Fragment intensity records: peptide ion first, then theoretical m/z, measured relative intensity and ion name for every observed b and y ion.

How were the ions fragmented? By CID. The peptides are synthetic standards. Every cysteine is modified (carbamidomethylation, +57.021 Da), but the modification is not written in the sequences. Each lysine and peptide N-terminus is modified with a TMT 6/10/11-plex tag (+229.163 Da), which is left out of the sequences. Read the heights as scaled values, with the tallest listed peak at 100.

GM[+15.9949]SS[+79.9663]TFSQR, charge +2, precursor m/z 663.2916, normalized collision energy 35
269.1426 2 y4^2
287.1917 4 b1
303.1775 19 y2
319.6665 1 y5^2
390.2096 54 y3
403.1656 3 y6^2
434.2271 10 b2
446.6817 5 y7^2
520.1993 4 y8^2
521.2591 9 b3
537.2780 23 y4
638.3256 100 y5
688.2574 5 b4
789.3051 6 b5
805.3240 6 y6
892.3560 13 y7
936.3735 22 b6
1023.4056 1 b7
1039.3915 2 y8
1151.4641 9 b8

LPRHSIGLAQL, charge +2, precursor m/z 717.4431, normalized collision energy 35
331.1976 7 y3
343.2543 13 b1
410.7532 2 b5^2
444.2816 5 y4
467.2952 4 b6^2
495.8059 7 b7^2
501.3031 1 y5
546.3196 2 y10^2
552.3480 14 b8^2
587.8665 29 b9^2
596.4081 13 b3
614.3872 12 y6
651.8958 100 b10^2
701.4192 1 y7
733.4670 2 b4
820.4991 2 b5
838.4781 4 y8
933.5831 4 b6
990.6046 2 b7
1091.6320 37 y10
1103.6887 4 b8
1174.7258 8 b9

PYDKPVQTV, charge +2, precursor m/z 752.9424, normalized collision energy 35
481.7892 15 b4^2
490.2863 5 b2
508.3029 3 y7^2
530.3156 3 b5^2
543.3137 4 y5
579.8498 16 b6^2
605.3132 100 b3
643.8791 62 b7^2
694.4030 33 b8^2
900.5716 78 y6
962.5712 12 b4
1015.5985 5 y7
1158.6923 4 b6
1178.6619 2 y8